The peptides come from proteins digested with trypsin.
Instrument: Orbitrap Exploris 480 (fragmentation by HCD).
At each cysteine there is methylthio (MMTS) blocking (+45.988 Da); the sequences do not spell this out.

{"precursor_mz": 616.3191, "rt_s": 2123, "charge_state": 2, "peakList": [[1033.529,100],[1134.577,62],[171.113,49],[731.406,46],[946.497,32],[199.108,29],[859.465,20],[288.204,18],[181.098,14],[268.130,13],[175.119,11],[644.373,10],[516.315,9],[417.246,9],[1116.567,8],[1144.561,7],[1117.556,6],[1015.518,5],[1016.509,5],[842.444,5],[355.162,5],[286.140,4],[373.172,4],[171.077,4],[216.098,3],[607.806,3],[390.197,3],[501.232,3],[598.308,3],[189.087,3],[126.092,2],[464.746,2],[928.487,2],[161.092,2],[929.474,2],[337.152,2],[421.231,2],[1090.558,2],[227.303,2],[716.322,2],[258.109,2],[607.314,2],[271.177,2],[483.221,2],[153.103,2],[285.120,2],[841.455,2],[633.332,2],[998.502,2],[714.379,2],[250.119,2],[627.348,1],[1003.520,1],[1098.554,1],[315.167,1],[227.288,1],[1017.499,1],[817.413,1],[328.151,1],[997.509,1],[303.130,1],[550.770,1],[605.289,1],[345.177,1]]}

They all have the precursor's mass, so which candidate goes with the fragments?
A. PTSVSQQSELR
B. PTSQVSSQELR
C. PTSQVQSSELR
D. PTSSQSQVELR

Best fit: D
The b and y ion matches total 8 for A, 8 for B, 8 for C and 15 for D.

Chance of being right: 0.99
Identified fragments: TS-CO internal 161.09 | TS-H2O internal 171.08 | a2 171.11 | y1 175.12 | b2-H2O 181.10 | TS internal 189.09 | b2 199.11 | SQ internal 216.10 | b3-H2O 268.13 | y2-NH3 271.18 | SSQ-H2O internal 285.12 | b3 286.14 | y2 288.20 | SSQ internal 303.13 | SQV internal 315.17 | a4 345.18 | b4-H2O 355.16 | b4 373.17 | y3 417.25 | y7-H2O^2 421.23 | y8-H2O^2 464.75 | b5-H2O 483.22 | b5 501.23 | y4 516.32 | precursor-H2O^2 607.31 | precursor-NH3^2 607.81 | y5-NH3 627.35 | y5 644.37 | y6-NH3 714.38 | b7 716.32 | y6 731.41 | y7-H2O 841.46 | y7-NH3 842.44 | y7 859.47 | y8-H2O 928.49 | y8-NH3 929.47 | y8 946.50 | y9-H2O 1015.52 | y9-NH3 1016.51 | y9 1033.53 | y10-H2O 1116.57 | y10-NH3 1117.56 | y10 1134.58